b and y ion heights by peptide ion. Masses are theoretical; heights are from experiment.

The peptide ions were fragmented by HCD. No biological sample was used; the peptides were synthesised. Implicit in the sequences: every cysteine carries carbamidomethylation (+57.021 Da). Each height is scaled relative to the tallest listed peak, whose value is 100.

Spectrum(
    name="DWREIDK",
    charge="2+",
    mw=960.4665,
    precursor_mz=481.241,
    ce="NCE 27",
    Mz=np.array([147.113, 262.140, 302.114, 375.224, 423.727, 458.215, 504.266, 587.257, 660.367, 700.341, 815.368]),
    relInt=np.array([21, 11, 2, 3, 100, 2, 1, 7, 3, 19, 29]),
    assignment=["y1", "y2", "b2", "y3", "y6 2+", "b3", "y4", "b4", "y5", "b5", "b6"]
)

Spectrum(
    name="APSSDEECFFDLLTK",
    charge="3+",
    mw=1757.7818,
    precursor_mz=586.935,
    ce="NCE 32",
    Mz=np.array([147.113, 169.097, 248.160, 256.129, 343.161, 361.245, 368.716, 458.188, 474.329, 522.265, 587.231, 589.356, 708.821, 716.273, 736.424, 876.304, 883.492, 1023.372, 1285.468]),
    relInt=np.array([17, 21, 21, 10, 7, 5, 10, 48, 17, 2, 83, 45, 21, 100, 74, 67, 36, 21, 7]),
    assignment=["y1", "b2", "y2", "b3", "b4", "y3", "y6 2+", "b5", "y4", "y8 2+", "b6", "y5", "y11 2+", "b7", "y6", "b8", "y7", "b9", "b11"]
)

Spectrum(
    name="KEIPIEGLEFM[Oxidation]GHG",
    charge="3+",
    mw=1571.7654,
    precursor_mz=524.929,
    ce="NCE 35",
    Mz=np.array([213.098, 258.145, 270.120, 282.615, 355.708, 371.229, 384.219, 417.155, 468.282, 564.224, 581.366, 693.266, 710.408, 767.430, 806.350, 863.372, 880.514, 992.414, 1009.556]),
    relInt=np.array([50, 13, 61, 13, 11, 100, 5, 42, 98, 85, 87, 73, 16, 95, 7, 32, 19, 14, 4]),
    assignment=["y2", "b2", "y3", "y5 2+", "b6 2+", "b3", "b7 2+", "y4", "b4", "y5", "b5", "y6", "b6", "b7", "y7", "y8", "b8", "y9", "b9"]
)